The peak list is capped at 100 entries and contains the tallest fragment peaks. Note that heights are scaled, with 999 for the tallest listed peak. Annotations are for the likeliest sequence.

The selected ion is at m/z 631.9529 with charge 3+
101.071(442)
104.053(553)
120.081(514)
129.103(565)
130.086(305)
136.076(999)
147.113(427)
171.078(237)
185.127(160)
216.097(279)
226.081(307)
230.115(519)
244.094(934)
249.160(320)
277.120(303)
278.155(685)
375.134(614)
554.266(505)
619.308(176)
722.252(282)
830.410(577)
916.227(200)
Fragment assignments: 147.11 y(1), 278.16 y(2), 554.27 y(4), 830.41 y(6), 244.09 b(2), 375.13 b(3), 722.25 b(6), 129.10 y(1)-H2O, 130.09 y(1)-NH3, 226.08 b(2)-H2O, 216.10 a(2), 230.12 int. TQ, 277.12 int. FE, 101.07 imm. Q, 104.05 imm. M, 120.08 imm. F, 136.08 imm. Y
Top hit: NEMMDTITQYIFEMK, 99%
Modified residues: none; Molecular formula: C82H128N18O27S3; Precursor error: +0.5 ppm; Intensity explained: 89%; Bonds covered: 7 of 14; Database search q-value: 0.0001; Protein: 3'-5' exoribonuclease YhaM (yhaM, O07521); Observed mass: 1892.837 Da; Order not shown by the fragments: N1-E2, M4-T6, I7-Q9, Y10-I11, F12-E13

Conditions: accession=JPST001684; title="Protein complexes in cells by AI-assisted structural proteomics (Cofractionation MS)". The sample material stems from Bacillus subtilis subsp. subtilis str. 168. Recorded for this sample: strain: 168. The protein sample was treated with trypsin for digestion. The instrument used was Q Exactive.